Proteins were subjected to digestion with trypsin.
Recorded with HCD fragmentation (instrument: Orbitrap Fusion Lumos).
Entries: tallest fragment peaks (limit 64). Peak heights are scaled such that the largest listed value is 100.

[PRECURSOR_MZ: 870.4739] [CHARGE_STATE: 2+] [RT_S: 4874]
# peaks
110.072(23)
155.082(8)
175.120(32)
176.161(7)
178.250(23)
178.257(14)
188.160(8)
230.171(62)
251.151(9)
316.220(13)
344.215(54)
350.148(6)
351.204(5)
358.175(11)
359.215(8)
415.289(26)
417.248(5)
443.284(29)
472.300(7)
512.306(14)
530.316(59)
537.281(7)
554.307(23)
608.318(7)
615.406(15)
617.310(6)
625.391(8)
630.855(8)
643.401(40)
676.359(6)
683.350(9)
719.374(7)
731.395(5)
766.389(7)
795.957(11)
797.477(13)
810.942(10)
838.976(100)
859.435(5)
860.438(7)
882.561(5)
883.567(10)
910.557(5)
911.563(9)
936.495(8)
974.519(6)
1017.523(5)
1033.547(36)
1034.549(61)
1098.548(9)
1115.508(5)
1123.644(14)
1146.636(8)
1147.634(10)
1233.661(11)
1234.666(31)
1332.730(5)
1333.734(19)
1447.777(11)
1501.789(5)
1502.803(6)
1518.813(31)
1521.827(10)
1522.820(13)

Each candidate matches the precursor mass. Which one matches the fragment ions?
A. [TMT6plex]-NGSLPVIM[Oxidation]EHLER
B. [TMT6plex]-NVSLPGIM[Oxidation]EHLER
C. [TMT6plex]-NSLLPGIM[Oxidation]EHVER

B, peptide [TMT6plex]-NVSLPGIM[Oxidation]EHLER. Counting the matched b and y ions gives 7 for A, 10 for B and 2 for C.

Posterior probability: 0.99
Peak identities: {"imm(H)": 110.072, "y(1)": 175.120, "whole tag": 230.171, "a(1)": 316.220, "b(1)": 344.215, "a(2)": 415.289, "y(3)": 417.248, "b(2)": 443.284, "b(3)-H2O": 512.306, "b(3)": 530.316, "y(4)-NH3": 537.281, "y(4)": 554.307, "a(4)": 615.406, "b(4)-H2O": 625.391, "b(4)": 643.401, "y(5)": 683.350, "y(6)-CH4SO": 766.389, "b(6)": 797.477, "a(7)": 882.561, "b(7)": 910.557, "y(8)-CH4SO": 936.495, "y(9)-CH4SO": 1033.547, "y(10)-CH4SO": 1146.636, "y(10)-CH4SO+i": 1147.634, "y(11)-CH4SO": 1233.661, "y(12)-CH4SO": 1332.730}